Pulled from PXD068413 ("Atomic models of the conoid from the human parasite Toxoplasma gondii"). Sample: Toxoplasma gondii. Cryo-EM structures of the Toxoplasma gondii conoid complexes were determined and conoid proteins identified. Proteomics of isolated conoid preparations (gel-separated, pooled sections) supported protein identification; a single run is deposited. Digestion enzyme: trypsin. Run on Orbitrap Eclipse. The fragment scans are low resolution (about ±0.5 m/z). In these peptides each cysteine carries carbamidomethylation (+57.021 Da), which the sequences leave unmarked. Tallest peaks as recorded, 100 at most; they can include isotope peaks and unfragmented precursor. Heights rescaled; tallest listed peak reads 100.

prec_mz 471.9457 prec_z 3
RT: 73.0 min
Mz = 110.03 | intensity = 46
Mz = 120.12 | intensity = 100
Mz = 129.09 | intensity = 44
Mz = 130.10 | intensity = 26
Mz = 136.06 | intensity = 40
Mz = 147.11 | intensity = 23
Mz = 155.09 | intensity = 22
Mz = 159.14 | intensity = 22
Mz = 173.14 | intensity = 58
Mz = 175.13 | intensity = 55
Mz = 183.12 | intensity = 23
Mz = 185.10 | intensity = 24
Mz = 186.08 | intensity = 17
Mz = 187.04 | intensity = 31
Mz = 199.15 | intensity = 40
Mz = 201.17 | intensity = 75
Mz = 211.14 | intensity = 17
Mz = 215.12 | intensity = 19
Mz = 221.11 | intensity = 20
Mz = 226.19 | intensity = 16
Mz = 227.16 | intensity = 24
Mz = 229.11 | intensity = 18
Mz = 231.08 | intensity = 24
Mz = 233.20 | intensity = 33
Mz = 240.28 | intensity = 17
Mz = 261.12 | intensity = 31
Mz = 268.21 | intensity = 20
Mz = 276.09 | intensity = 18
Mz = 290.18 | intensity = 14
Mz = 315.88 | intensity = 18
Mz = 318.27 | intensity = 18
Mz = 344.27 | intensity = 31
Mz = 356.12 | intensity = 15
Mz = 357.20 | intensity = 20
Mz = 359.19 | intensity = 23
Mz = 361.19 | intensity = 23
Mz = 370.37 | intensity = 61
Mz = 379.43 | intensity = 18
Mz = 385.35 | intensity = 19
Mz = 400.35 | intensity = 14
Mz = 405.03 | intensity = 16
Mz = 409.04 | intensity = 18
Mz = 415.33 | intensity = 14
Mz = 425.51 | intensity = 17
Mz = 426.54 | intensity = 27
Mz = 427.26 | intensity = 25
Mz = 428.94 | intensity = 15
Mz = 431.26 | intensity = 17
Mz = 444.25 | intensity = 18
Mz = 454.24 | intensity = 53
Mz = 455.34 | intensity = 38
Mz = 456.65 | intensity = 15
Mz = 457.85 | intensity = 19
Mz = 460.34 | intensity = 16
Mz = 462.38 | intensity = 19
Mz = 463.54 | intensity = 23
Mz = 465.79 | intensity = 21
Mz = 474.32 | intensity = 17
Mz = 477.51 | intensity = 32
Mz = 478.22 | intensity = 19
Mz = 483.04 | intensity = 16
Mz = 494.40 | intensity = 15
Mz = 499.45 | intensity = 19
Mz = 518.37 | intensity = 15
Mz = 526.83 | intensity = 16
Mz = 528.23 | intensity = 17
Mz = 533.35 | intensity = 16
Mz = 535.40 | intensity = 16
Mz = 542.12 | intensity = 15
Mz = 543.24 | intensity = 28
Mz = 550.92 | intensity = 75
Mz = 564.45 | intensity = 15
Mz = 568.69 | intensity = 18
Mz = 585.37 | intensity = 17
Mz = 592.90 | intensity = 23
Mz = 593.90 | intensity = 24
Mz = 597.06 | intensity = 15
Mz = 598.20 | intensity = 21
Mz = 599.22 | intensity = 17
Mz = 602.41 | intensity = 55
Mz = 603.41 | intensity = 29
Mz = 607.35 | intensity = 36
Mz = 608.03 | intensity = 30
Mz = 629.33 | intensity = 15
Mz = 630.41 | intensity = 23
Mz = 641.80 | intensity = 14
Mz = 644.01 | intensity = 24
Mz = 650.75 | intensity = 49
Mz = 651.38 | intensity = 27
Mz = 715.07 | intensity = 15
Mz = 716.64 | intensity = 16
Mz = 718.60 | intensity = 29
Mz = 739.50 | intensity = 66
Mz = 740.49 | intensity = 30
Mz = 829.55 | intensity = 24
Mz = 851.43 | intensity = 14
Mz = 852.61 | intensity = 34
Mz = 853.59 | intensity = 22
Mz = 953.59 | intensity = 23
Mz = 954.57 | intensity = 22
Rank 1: LSLFTLHQLSVR
Reliability: 99%
Mass error: +0.9 ppm; Matched intensity: 36%; Bond coverage: 10 of 11; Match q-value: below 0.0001; Protein match: Uncharacterized protein (TGME49_269290, S8GIN8); Position in protein: 2186-2197; Organism: Toxoplasma gondii; Residues the ladder does not order: S10-V11
What each peak is: 175.13 y1 | 361.19 y3 | 474.32 y4 | 602.41 y5 | 739.50 y6 | 370.37 y6++ | 852.61 y7 | 953.59 y8 | 477.51 y8++ | 550.92 y9++ | 607.35 y10++ | 650.75 y11++ | 201.17 b2 | 585.37 y5-NH3 | 183.12 b2-H2O | 173.14 a2 | 110.03 imm(H) | 120.12 imm(F) | 603.41 y5 M+1 | 740.49 y6 M+1 | 853.59 y7 M+1